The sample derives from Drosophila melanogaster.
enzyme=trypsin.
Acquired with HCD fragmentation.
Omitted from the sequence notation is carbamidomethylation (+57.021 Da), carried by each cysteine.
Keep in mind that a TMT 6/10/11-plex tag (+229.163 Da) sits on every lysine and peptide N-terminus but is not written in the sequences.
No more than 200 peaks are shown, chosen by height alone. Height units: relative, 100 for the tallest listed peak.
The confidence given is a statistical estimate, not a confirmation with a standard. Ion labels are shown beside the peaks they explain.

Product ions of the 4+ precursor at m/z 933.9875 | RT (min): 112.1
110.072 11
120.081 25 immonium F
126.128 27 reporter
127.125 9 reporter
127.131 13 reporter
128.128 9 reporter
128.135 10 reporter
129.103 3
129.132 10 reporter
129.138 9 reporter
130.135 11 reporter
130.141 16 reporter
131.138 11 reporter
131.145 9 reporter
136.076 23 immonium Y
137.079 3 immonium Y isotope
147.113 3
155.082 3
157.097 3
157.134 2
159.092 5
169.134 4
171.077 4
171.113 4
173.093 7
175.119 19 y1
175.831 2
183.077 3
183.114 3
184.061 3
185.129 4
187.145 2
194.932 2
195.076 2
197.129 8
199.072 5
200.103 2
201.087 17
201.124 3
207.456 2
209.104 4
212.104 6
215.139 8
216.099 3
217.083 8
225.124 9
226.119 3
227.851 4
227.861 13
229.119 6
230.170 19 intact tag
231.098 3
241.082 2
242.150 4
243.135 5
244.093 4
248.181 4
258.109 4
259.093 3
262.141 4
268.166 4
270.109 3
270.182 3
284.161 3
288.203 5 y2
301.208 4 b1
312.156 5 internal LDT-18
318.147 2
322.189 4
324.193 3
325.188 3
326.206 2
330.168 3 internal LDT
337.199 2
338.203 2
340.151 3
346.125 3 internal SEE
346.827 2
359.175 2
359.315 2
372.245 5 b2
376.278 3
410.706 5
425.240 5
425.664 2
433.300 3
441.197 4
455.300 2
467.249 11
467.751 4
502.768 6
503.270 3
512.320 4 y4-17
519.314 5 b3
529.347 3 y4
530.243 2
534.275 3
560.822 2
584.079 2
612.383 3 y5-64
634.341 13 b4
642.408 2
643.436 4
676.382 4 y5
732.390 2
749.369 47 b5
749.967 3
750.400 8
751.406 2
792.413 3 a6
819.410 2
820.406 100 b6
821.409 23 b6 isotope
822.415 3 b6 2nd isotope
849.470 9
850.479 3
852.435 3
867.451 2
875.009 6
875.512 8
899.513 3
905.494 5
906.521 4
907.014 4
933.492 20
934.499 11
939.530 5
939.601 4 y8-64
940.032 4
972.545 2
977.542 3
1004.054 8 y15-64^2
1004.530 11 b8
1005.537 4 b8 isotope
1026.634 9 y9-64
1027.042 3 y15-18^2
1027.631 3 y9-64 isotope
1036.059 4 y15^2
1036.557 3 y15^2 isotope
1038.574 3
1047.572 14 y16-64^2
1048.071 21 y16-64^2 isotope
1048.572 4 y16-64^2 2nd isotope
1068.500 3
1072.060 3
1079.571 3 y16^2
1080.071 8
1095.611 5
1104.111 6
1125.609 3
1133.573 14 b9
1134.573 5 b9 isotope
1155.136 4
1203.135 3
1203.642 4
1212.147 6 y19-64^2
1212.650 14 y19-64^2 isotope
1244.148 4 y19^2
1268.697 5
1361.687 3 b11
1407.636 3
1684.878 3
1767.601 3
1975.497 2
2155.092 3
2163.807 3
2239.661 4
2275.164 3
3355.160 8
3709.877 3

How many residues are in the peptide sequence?
Number of residues: 29.

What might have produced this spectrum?
#1 AAFDDAIAELDTLSEESYKDSTLIM(ox)QLLR - 0.99

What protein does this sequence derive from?
14-3-3 protein epsilon (14-3-3epsilon, P92177), residues 197 to 225 (shared; other genes: 1).

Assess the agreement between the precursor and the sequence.
Expected m/z 933.9878; deviation -0.3 ppm.

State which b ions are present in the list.
b1, b2, b3, b4, b5, b6, b8, b9 and b11.

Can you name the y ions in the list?
y1, y2, y4, y5, y15, y16 and y19.